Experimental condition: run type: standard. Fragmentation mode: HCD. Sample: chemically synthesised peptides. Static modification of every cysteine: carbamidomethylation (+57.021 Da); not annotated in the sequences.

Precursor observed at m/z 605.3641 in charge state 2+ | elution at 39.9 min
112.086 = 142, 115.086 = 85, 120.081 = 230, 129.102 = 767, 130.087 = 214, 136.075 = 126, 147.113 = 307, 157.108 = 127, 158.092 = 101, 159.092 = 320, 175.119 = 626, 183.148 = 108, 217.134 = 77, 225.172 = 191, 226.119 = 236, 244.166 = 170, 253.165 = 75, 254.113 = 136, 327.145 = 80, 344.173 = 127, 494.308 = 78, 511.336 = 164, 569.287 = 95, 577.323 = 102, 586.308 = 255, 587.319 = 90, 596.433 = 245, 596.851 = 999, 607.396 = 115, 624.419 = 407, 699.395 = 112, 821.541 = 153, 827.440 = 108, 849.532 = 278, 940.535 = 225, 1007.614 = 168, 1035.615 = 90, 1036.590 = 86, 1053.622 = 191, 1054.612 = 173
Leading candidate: RLLQLPQWR (0.99)
Formula: C56H92N18O12; Monoisotopic mass: 1208.7142 Da; Mass error: -0.5 ppm; Measured neutral mass: 1208.714 Da; Order not shown by the fragments: L3-Q4, P6-Q7
Ion assignments:
mz,ion
596.851,precursor-NH3 2+
175.119,y1
624.419,b5
159.092,imm W
849.532,b7
586.308,y4
226.119,internal-PQ
940.535,y7
1053.622,y8
1007.614,a8
511.336,b4
821.541,a7
112.086,imm R-NH3
344.173,y2-NH3
157.108,y1-H2O
607.396,b5-NH3
699.395,y5
158.092,y1-NH3
569.287,y4-NH3
1035.615,b8
1036.590,y8-NH3
494.308,b4-NH3
253.165,b2-NH3